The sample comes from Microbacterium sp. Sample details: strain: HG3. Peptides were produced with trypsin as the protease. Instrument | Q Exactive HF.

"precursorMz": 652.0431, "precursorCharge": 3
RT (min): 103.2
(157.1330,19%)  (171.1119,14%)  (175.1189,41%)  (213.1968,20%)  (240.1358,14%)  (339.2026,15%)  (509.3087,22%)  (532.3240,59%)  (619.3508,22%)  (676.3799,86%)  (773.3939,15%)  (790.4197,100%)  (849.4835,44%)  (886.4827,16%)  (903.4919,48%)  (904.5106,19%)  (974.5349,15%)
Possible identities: {"LGPAAVSLGTIALNGSPIFR": 0.80, "LGPAAVSLGTIAINGSPIFR": 0.15}
The I/L forms fit the peaks equally well.
Annotated peaks for the first candidate: b2 (171.1119), y1 (175.1189), internal-PAA (240.1358), b4 (339.2026), b6 (509.3087), y4 (532.3240), y5 (619.3508), y6 (676.3799), y7-17 (773.3939), y7 (790.4197), b10-18 (849.4835), y8-17 (886.4827), y8 (903.4919), y9 (974.5349)